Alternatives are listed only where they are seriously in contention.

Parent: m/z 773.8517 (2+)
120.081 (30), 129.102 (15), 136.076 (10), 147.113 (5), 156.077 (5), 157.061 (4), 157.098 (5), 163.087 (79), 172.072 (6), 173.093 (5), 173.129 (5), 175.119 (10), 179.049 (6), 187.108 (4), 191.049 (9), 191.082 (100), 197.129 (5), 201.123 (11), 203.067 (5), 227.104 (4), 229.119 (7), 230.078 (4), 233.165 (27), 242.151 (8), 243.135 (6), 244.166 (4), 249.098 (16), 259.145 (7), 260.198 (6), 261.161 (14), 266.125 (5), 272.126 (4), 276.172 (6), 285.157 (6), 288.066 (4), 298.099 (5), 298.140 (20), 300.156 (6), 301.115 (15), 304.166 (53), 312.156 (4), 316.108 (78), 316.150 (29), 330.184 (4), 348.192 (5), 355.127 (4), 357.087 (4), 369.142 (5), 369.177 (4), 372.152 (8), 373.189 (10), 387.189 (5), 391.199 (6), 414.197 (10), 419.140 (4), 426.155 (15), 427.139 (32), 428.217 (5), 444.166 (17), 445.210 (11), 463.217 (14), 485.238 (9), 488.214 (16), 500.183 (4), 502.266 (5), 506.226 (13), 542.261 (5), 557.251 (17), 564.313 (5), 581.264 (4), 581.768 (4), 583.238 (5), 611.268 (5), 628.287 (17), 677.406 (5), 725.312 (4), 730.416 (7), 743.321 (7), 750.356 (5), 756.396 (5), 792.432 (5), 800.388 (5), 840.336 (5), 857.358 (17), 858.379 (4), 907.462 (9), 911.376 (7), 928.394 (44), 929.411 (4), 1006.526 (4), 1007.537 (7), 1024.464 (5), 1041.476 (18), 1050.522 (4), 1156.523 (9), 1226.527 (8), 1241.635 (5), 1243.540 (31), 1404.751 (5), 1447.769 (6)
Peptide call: [+43.0058]-FISDIANDALQHC[+57.0215]
Conf.: 0.99
Modified residues: carbamylation on the N-terminus and carbamidomethylation on C13
Calculated mass: 1545.6882 Da
Bonds covered: 12 of 12
Source protein: Transcription initiation factor TFIID subunit 10 (TAF10, Q12962)
Protein positions: 162-174
Protein's organism: Homo sapiens
Precursor neutral mass: 1545.689 Da
Residues the ladder does not order: none
Fragment assignments: {"179.049": "y1", "316.108": "y2", "444.166": "y3", "557.251": "y4", "628.287": "y5", "743.321": "y6", "857.358": "y7", "928.394": "y8", "1041.476": "y9", "1243.540": "y11", "191.082": "b1", "304.166": "b2", "391.199": "b3", "506.226": "b4", "298.099": "y2-H2O", "426.155": "y3-H2O", "427.139": "y3-NH3", "840.336": "y7-NH3", "911.376": "y8-NH3", "373.189": "b3-H2O", "488.214": "b4-H2O", "163.087": "a1", "276.172": "a2", "173.129": "internal-IS-CO", "201.123": "internal-IS", "203.067": "internal-SD", "229.119": "internal-DI", "230.078": "internal-ND", "242.151": "internal-LQ", "266.125": "internal-QH", "298.140": "internal-ISD-H2O", "300.156": "internal-DIA", "301.115": "internal-AND", "316.150": "internal-ISD", "372.152": "internal-ANDA", "387.189": "internal-SDIA", "414.197": "internal-DIAN", "428.217": "internal-DALQ", "120.081": "imm F"}

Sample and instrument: Biological source: Homo sapiens. Sample conditions: clinical group: histologically normal; time: adult; material: monocytes; extract: basic reversed-phase peptide fractionation; method: basic reversed-phase fractionation, LTQ Orbitrap Elite; fraction: 13. Precursor fragmentation: HCD.